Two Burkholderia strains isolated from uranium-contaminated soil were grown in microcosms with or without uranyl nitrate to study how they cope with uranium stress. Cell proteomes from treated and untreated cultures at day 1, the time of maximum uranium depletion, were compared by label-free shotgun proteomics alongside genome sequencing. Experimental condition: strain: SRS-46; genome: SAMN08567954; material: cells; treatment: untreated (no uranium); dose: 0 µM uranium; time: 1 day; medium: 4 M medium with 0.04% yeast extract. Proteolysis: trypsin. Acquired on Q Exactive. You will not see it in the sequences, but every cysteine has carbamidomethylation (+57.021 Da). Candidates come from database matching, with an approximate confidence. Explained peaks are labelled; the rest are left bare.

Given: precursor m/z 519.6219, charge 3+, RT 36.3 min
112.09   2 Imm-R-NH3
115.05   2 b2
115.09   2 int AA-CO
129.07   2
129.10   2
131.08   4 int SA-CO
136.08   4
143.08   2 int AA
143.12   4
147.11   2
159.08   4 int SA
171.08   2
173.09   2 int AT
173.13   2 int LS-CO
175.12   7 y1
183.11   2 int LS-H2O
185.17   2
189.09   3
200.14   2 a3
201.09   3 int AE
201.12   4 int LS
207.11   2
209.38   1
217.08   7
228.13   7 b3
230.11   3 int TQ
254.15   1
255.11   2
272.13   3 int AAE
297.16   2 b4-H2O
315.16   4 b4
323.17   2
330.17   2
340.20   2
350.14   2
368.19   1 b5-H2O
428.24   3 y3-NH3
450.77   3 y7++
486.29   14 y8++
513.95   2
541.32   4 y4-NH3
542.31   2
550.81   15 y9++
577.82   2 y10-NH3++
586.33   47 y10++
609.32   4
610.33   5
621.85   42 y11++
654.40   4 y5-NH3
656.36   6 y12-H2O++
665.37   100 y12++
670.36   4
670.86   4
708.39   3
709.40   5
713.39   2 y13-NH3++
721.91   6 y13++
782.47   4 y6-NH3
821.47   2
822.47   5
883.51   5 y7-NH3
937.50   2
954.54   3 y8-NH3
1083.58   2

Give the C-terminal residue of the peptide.
R (arginine).

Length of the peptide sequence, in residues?
Number of residues: 15.

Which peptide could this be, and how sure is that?
GGLSAAEATQLINRR (99%)

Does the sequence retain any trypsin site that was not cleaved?
1, C-terminal to R14.

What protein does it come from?
Sulfurtransferase (VL15_17210, A0A0J5WUZ7, Burkholderia cepacia), residues 33 to 47; it is shared, with other genes numbering 8.

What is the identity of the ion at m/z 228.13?
The signal at m/z 228.13 corresponds to b3, namely the first 3 residues (GGL), charge 1+.